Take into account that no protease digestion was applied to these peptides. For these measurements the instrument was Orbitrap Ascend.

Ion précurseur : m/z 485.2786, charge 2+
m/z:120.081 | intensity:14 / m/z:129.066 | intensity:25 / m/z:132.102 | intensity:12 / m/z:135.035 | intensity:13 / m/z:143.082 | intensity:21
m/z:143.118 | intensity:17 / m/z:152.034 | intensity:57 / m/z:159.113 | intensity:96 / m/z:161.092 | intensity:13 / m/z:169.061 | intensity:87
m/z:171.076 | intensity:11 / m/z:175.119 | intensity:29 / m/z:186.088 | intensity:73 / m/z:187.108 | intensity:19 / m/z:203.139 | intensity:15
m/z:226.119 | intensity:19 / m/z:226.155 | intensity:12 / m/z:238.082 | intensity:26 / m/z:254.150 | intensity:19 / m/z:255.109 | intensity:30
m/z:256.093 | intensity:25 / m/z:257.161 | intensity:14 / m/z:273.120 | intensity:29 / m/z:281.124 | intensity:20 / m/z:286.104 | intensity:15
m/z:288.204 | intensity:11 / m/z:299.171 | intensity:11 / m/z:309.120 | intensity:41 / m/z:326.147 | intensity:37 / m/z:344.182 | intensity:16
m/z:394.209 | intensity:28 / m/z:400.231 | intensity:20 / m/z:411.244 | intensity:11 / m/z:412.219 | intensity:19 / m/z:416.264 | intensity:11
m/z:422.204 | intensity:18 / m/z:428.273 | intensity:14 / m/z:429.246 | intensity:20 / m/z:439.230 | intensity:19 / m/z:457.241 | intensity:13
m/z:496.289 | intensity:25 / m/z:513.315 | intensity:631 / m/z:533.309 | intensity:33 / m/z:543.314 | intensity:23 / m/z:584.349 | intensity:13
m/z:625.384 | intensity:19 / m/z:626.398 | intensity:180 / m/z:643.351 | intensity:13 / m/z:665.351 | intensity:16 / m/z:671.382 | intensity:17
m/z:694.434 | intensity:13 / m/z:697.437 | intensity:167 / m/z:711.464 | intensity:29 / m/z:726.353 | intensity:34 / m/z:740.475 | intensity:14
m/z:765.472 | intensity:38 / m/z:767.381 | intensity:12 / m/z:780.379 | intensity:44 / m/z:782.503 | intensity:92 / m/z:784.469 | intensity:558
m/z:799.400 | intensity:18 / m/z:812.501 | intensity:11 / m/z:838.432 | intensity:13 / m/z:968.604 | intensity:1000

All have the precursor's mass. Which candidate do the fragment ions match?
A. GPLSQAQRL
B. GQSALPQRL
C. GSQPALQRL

Pick B, GQSALPQRL. The counts of b and y ions that match are 3 for A, 11 for B and 5 for C.

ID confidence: 99%
Peak annotations:
513.315 → y(4)
784.469 → y(7)
626.398 → y(5)
697.437 → y(6)
169.061 → b(2)-NH3
186.088 → b(2)
326.147 → b(4)-H2O
255.109 → b(3)-H2O
273.120 → b(3)
496.289 → y(4)-NH3
256.093 → b(3)-NH3
429.246 → a(5)
439.230 → b(5)-H2O
226.119 → PQ internal
257.161 → y(4)++
457.241 → b(5)
132.102 → y(1)
416.264 → y(3)
288.204 → y(2)